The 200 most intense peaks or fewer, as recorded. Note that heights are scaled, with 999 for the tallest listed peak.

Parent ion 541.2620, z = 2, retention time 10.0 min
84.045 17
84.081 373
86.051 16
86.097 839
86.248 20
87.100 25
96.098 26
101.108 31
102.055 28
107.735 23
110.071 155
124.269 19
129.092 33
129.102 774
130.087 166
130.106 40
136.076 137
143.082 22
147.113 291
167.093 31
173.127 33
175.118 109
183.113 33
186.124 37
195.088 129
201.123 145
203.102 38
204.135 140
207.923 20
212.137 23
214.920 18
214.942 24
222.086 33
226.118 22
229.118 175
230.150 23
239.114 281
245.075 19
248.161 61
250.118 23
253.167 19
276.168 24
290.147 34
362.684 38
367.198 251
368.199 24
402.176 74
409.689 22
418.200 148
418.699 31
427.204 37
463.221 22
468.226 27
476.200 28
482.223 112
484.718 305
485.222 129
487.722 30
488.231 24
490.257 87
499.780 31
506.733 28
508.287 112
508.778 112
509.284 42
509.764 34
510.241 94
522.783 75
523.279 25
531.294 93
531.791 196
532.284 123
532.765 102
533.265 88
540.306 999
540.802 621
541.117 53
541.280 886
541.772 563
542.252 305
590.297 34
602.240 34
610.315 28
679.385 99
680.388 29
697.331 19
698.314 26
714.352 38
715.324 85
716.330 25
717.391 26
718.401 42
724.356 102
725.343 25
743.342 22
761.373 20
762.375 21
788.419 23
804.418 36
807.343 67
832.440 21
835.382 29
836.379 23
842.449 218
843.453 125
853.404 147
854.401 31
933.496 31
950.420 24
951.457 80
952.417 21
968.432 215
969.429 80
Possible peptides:
1. IDENKDYGK (99%)
Elemental formula: C46H72N12O18 | Calculated monoisotopic mass: 1080.5088 Da | Mass error: +0.6 ppm | Cleavages seen: 8 of 8 | Neutral mass: 1080.509 Da
Assigned peaks: 84.05 = imm. E-H2O, 84.08 = imm. K-NH3, 86.10 = imm. L/I, 87.10 = imm. L/I isotope, 101.11 = imm. K, 102.06 = imm. E, 129.10 = y1-H2O, 130.09 = y1-NH3, 130.11 = y1-H2O isotope, 136.08 = imm. Y, 147.11 = y1, 186.12 = y2-H2O, 201.12 = a2, 204.14 = y2, 229.12 = b2, 245.08 = int(DE), 362.68 = y6 2+, 367.20 = y3, 368.20 = y3 isotope, 418.20 = y7-H2O 2+, 418.70 = y7-H2O 2+ isotope, 427.20 = y7 2+, 476.20 = y8-NH3 2+, 482.22 = y4, 484.72 = y8 2+, 485.22 = y8 2+ isotope, 610.32 = y5, 715.32 = b6, 716.33 = b6 isotope, 724.36 = y6, 853.40 = y7, 854.40 = y7 isotope, 950.42 = y8-H2O, 968.43 = y8, 969.43 = y8 isotope

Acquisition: For digestion, trypsin was used.